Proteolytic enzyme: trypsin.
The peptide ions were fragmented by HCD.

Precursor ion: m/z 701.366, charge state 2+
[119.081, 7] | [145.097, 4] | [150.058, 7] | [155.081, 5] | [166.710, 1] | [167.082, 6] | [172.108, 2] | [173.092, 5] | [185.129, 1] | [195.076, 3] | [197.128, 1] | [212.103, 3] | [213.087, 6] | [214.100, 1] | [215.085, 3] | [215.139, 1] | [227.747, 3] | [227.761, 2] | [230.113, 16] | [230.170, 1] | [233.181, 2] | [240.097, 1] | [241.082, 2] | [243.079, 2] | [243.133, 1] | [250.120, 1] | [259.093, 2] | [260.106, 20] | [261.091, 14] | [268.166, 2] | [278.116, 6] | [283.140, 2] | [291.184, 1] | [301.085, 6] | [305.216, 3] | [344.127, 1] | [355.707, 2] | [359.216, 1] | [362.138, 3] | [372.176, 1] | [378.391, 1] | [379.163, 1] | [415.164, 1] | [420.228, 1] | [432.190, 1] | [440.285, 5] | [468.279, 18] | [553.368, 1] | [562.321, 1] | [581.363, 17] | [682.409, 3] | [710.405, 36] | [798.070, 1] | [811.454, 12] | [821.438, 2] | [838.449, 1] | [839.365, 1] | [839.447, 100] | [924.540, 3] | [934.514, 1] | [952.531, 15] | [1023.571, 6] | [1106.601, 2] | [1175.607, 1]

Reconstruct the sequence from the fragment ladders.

The neutral mass is 1400.717 Da for the 2+ precursor at m/z 701.366.

y ladder as read from the C-terminus, with water plus a proton (19.018) as the base:
y1 150.058: +131.040 = M
y2 278.116: +128.058 = Q
y3 379.163: +101.047 = T
From the end of the y ladder to the whole peptide (MH+): 1022.56 = unidentified residues

In the b series, reading runs from the N-terminus and begins at a proton (1.007):
b1 468.279: +467.272 = Y with the terminal +304.21
b2 581.363: +113.084 = L/I
b3 710.405: +129.042 = E
b4 839.447: +129.042 = E
b5 952.531: +113.084 = L/I
b6 1023.571: +71.040 = A
MH+ - H2O - last b ion: 360.14 = unidentified residues

Answer: the peptide is [+304.2071]-YLEEIATQM, with calculated mass 1400.718 Da. Caveat: nothing in these steps tells L from I.

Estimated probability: 99%
Peak assignments:
int AT-CO	145.097
y1	150.058
int AT-H2O	155.081
int AT	173.092
int IA	185.129
int TQ-H2O	212.103
int LE-CO	215.139
int TQ	230.113
int EE-H2O	241.082
int LE	243.133
int EE	259.093
y2-H2O	260.106
y2-NH3	261.091
y2	278.116
intact tag	305.216
y3-NH3	362.138
int LEE	372.176
y3	379.163
y4-H2O	432.190
a1	440.285
b1	468.279
a2	553.368
b2	581.363
a3	682.409
b3	710.405
a4	811.454
b4-H2O	821.438
b4	839.447
a5	924.540
b5-H2O	934.514
b5	952.531
b6	1023.571
b7-H2O	1106.601